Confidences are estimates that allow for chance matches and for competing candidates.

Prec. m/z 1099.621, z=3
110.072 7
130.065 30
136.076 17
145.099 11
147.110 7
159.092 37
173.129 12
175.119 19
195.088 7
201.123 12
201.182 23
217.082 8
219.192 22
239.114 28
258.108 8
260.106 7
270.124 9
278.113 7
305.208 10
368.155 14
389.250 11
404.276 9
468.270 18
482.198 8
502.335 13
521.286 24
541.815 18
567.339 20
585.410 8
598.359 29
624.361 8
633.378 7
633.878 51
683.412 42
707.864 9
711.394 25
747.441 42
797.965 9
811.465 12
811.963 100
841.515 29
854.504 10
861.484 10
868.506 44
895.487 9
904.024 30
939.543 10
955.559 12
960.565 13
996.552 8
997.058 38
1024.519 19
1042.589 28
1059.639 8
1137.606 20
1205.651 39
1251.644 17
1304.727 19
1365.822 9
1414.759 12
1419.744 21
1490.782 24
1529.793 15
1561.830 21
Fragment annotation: 175.12: y_1+; 389.25: y_3+; 502.34: y_4+; 841.52: y_7+; 955.56: y_8+; 1042.59: y_9+; 1205.65: y_10+; 1304.73: y_11+; 1419.74: y_12+; 1490.78: y_13+; 1561.83: y_14+; 521.29: b_2+; 541.82: b_4++; 598.36: b_5++; 633.88: b_6++; 1365.82: b_7+; 683.41: b_7++; 747.44: b_8++; 811.96: b_9++; 868.51: b_10++; 904.02: b_11++; 939.54: b_12++; 997.06: b_13++; 258.11: internal QE; 136.08: Y immonium
Proposed sequence: (itraq8)-TDK(itraq8)EIAVQELAADVYSNPLEITIR
Posterior probability: 0.90
PTMs: an iTRAQ 8-plex tag on the N-terminus and an iTRAQ 8-plex tag on K3; Elemental formula: C132[13C]14H242N36[15N]2O47; Theoretical neutral mass: 3295.8125 Da; Share of listed intensity explained: 57%; Backbone bonds with an ion: 18 of 23; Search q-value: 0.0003; From protein: Pyruvate dehydrogenase E1 component subunit alpha (C7M84_005496, A0A3R7SUP0); Protein positions: 358-381; Protein's organism: Penaeus vannamei; Residues the ladder does not order: T1-D2, K3-E4, P18-E20, T22-I23

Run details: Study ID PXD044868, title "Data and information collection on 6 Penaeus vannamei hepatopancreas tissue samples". Biological source: Penaeus vannamei. enzyme=trypsin. Instrument used: Q Exactive HF.